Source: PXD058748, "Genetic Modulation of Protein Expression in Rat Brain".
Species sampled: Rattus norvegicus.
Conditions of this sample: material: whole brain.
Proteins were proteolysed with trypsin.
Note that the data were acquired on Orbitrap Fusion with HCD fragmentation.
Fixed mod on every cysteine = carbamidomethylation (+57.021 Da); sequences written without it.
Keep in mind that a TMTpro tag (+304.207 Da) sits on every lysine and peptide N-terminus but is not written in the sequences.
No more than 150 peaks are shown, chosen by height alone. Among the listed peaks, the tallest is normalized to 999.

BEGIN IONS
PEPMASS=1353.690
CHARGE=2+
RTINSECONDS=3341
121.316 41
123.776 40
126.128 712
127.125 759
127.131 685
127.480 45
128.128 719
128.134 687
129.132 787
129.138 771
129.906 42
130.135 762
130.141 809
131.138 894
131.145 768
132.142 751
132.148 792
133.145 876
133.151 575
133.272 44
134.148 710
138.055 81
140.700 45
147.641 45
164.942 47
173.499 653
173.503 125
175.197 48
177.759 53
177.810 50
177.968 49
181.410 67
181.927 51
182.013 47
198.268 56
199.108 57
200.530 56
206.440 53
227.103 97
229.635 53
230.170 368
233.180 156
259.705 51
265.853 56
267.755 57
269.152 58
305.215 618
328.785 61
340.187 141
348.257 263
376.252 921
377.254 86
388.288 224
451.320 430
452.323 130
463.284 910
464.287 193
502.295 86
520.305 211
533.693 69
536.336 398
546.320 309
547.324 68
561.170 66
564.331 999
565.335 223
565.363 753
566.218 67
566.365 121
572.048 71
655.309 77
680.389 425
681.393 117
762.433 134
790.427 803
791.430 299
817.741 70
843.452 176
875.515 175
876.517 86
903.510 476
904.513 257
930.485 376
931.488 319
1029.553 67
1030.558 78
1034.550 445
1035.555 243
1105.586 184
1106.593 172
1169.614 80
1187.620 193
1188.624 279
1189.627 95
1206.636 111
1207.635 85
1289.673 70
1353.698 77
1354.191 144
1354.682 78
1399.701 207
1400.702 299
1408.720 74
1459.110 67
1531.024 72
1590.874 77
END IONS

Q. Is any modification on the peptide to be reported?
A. No.

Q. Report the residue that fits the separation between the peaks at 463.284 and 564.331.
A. Between the peaks lies a gap of 101.047, matching threonine (T), for which the residue mass is 101.048.

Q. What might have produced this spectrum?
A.
1. ASTPEIMATTPDGTVSYDNK (near certain, 99%)

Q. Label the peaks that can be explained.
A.
126.13	tag reporter
127.13	tag reporter
127.13	tag reporter
128.13	tag reporter
128.13	tag reporter
129.13	tag reporter
129.14	tag reporter
130.14	tag reporter
130.14	tag reporter
131.14	tag reporter
131.15	tag reporter
132.14	tag reporter
132.15	tag reporter
133.15	tag reporter
133.15	tag reporter
134.15	tag reporter
199.11	internal TP
227.10	internal PE
305.22	intact tag
340.19	internal PEI
348.26	a1
376.25	b1
377.25	b1+i
451.32	y1
452.32	y1+i
463.28	b2
464.29	b2+i
536.34	a3
546.32	b3-H2O
547.32	b3-H2O+i
564.33	b3
565.34	b3+i
565.36	y2
566.37	y2+i
680.39	y3
681.39	y3+i
762.43	a5
790.43	b5
791.43	b5+i
843.45	y4
875.52	a6
876.52	a6+i
903.51	b6
904.51	b6+i
930.49	y5
931.49	y5+i
1029.55	y6
1030.56	y6+i
1034.55	b7
1035.56	b7+i
1105.59	b8
1106.59	b8+i
1169.61	y8-H2O
1187.62	y8
1188.62	b9-H2O
1189.63	b9-H2O+i
1206.64	b9
1207.64	b9+i
1289.67	b10-H2O
1353.70	precursor²⁺
1354.19	precursor²⁺+i
1354.68	precursor²⁺+2i
1399.70	y10
1400.70	y10+i